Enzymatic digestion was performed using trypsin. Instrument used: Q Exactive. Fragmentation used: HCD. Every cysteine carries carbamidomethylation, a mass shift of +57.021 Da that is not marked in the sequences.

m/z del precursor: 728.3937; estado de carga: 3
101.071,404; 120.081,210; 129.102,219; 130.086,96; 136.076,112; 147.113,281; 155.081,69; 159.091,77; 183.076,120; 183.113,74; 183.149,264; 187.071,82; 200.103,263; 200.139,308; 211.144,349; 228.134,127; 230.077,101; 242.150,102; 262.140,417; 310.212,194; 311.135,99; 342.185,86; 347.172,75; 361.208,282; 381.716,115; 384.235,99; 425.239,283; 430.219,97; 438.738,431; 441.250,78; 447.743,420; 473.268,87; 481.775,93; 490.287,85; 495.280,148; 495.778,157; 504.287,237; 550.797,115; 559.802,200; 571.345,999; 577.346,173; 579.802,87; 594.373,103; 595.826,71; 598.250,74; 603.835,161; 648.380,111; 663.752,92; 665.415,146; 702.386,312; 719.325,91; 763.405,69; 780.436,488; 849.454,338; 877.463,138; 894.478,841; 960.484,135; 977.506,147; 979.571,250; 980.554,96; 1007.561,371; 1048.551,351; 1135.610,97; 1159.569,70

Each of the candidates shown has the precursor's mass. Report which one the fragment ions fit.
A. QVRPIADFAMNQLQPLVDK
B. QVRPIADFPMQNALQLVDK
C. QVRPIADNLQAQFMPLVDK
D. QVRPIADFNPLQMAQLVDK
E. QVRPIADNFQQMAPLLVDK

C (QVRPIADNLQAQFMPLVDK).

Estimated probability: 99%
Peak annotations: 101.071: a1, 120.081: imm. F, 129.102: y1-H2O, 130.086: y1-NH3, 147.113: y1, 183.149: int. PI-CO, 187.071: int. AD, 200.103: int. QA, 200.139: a2, 211.144: int. PI, 228.134: b2, 230.077: int. DN, 242.150: int. LQ, 262.140: y2, 310.212: int. PLV, 342.185: int. MPL, 347.172: int. AQF, 361.208: y3, 381.716: b7-H2O^2, 384.235: b3, 425.239: int. PLVD, 438.738: b8-H2O^2, 441.250: int. MPLV, 447.743: b8^2, 495.280: b9-H2O^2, 495.778: b9-H2O^2 13C, 504.287: b9^2, 559.802: b10-NH3^2, 571.345: y5, 577.346: b5-NH3, 579.802: y10-H2O^2, 594.373: b5, 603.835: b11^2, 648.380: b6-NH3, 665.415: b6, 702.386: y6, 763.405: b7-NH3, 780.436: b7, 849.454: y7, 894.478: b8, 960.484: y8-NH3, 977.506: y8, 979.571: a9, 1007.561: b9, 1048.551: y9